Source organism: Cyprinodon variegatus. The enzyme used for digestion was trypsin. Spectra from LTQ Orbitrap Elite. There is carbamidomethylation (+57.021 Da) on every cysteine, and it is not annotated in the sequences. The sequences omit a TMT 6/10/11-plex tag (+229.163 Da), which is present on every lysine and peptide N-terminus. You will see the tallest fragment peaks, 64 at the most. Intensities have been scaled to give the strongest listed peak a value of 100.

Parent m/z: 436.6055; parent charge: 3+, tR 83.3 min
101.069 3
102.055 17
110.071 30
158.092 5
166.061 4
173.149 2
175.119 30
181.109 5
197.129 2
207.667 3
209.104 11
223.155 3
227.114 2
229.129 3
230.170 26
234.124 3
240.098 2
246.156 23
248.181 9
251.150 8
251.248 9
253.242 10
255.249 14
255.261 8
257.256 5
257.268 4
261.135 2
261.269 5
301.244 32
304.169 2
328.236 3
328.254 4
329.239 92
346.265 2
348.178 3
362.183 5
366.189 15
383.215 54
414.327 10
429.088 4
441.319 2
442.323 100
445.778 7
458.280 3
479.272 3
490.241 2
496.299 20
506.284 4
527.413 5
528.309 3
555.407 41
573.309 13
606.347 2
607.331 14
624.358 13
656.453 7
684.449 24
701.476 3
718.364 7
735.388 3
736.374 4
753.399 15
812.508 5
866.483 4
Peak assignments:
- y1 +R, 175.119
- y2 +A, 246.156
- y3 +H, 383.215
- y4 +L, 496.299
- y5 +Q, 624.358
- y6 +E, 753.399
- y7 +I, 866.483
- b1 +V, 329.239
- b2 +I, 442.323
- b3 +I, 555.407
- b4 +E, 684.449
- b5 +Q, 812.508
- y1-NH3, 158.092
- y2-NH3, 229.129
- y3-NH3, 366.189
- y4-NH3, 479.272
- y5-NH3, 607.331
- y5-NH3++, 304.169
- y6-H2O, 735.388
- y6-NH3, 736.374
- a1, 301.244
- a2, 414.327
- a3, 527.413
- a4, 656.453
- internal HA-CO, 181.109
- internal HA, 209.104
- internal LH-CO, 223.155
- internal LH, 251.150
- Q immonium, 101.069
- E immonium, 102.055
- H immonium, 110.071
- whole tag, 230.170
ID: VIIEQLHAR [99%]
Elemental formula: C56[13C]4H103N16[15N]O15
Error: +1.7 ppm
Protein match: UDP-glucuronosyltransferase (A0A3Q2DWM5)
Protein's organism: Cyprinodon variegatus
Residues whose order the peaks leave open: none